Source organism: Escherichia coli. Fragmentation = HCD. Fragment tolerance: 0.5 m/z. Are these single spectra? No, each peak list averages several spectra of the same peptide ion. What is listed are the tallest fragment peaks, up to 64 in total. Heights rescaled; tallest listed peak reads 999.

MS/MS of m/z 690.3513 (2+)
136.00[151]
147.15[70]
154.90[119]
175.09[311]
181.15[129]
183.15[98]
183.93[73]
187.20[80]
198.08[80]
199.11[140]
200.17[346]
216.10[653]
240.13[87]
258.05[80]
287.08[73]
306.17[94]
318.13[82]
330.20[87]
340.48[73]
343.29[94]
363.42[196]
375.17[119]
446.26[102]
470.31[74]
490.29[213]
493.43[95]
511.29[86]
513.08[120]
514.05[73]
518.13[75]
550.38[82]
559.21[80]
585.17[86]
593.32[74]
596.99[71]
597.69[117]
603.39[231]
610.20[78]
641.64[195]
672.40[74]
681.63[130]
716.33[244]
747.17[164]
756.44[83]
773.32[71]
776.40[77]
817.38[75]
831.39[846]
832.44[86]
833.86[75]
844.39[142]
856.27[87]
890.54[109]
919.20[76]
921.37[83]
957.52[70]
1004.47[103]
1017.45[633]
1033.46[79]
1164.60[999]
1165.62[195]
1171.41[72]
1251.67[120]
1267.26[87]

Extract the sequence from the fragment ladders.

The precursor m/z of 690.3513 at charge 2+ translates to a neutral mass of 1378.688 Da.

Series: y; read from: C-terminus; start: water plus a proton (19.018):
y1 175.09: +156.07 = R
y3 375.17: +200.08 = perhaps A + E, or C + P, or L/I + S, or T + V (order unknown)
y4 490.29: +115.12 = D
y5 603.39: +113.10 = L/I
y6 716.33: +112.94 = L/I
y7 831.39: +115.06 = D
y8 1017.45: +186.06 = W
y9 1164.60: +147.15 = F
The last y ion falls 215.10 short of MH+, which corresponds to perhaps K/Q + S, or N + T (order unknown)

b series (read from the N-terminus; start 1.007, a proton):
b2 216.10: +215.09 = perhaps K/Q + S, or N + T (order unknown)
b? 890.54: +674.44 = a stretch that the mass alone does not identify

That gives [gap 215.09]FWDLLD[gap 200.08]R; these steps do not settle the rest. L is written for L/I.

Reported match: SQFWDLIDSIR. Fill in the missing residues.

215.09 Da is SQ, whose residues add up to 215.091.
200.08 Da is SI, whose residues add up to 200.116.
Total: 1378.688 Da calculated, 1378.688 Da from the precursor.

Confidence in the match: secure
What each peak is:
- y9, 1164.60
- y7, 831.39
- b2, 216.10
- y8, 1017.45
- y1, 175.09
- y6, 716.33
- y5, 603.39
- y4, 490.29
- y9 13C, 1165.62
- b2-NH3, 199.11
- prec-H2O(2+), 681.63
- y3, 375.17
- b7, 890.54
- y7 13C, 832.44
- b2-H2O, 198.08